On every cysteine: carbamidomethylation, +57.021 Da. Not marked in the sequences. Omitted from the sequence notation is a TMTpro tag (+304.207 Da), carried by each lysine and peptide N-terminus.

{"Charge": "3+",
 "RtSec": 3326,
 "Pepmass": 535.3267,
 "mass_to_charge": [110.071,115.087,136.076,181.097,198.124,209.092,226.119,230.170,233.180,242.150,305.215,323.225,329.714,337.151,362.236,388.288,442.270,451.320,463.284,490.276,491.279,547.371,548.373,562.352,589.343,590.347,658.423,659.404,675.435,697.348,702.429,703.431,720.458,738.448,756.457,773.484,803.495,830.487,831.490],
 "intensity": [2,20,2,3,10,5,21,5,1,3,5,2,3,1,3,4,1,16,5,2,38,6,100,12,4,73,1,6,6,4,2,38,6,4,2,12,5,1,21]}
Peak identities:
y1 451.32
y2 548.37
y4 773.48
b1 362.24
b2 491.28
b3 590.35
b4 703.43
b5 831.49
y3-H2O 658.42
y3-NH3 659.40
y4-NH3 756.46
a2 463.28
a3 562.35
a4 675.44
a5 803.50
int. QP-CO 198.12
int. QP 226.12
int. LQ 242.15
whole tag 305.22
Match: GEVLQPQPK
ID confidence: firm, 99%
Modified residues: only the fixed ones
Elemental formula: C60[13C]14H124N14[15N]4O20
Theoretical neutral mass: 1602.9590 Da
Mass error: -0.5 ppm
Backbone bonds with an ion: 7 of 8
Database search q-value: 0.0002
Protein match: Catechol-O-methyltransferase domain containing 1 (Comtd1, A0A8I5ZME1)
Organism: Rattus norvegicus
Precursor neutral mass: 1602.958 Da
Residues whose order the peaks leave open: P6-Q7

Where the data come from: The sample was sourced from Rattus norvegicus. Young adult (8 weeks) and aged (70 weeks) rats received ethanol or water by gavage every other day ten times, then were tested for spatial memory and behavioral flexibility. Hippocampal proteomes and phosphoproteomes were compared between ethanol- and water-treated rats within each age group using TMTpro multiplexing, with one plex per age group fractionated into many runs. The sample: material: hippocampus; time: young adult (8 weeks old at start); tmt mix: ethanol gavage and water gavage rats; fraction: 3. The digestion used trypsin. Spectra were acquired on Q Exactive HF.